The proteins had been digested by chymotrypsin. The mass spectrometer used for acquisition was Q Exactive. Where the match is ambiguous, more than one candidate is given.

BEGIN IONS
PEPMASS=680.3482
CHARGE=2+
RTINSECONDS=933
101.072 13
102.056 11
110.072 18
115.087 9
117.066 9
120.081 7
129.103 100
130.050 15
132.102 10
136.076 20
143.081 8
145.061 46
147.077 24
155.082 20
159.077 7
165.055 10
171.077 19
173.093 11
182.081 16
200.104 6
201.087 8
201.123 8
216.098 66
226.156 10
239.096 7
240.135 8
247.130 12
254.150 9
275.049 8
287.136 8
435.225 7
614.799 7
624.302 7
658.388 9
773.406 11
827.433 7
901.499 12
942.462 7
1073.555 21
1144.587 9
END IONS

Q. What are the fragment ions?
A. 216.098: b(3) | 145.061: b(2) | 1073.555: y(10) | 901.499: y(8) | 247.130: y(2) | 773.406: y(7) | 132.102: y(1) | 658.388: y(6) | 117.066: a(2) | 1144.587: y(11) | 287.136: b(4) | 614.799: b(13)^2 | 200.104: int GAA

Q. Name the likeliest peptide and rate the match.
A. SGAAGDKDRLAADL, 0.99

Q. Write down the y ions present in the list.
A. y1, y2, y6, y7, y8, y10 and y11.

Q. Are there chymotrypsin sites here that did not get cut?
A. Yes; the enzyme missed 1, after L10.

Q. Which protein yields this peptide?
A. Putative Outer membrane protein, OmpA/MotB family (NITMOv2_0198, A0A0K2G6R5), residues 152 to 165.

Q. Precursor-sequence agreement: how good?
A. The calculated m/z comes out at 680.3468, for an error of +2.1 ppm.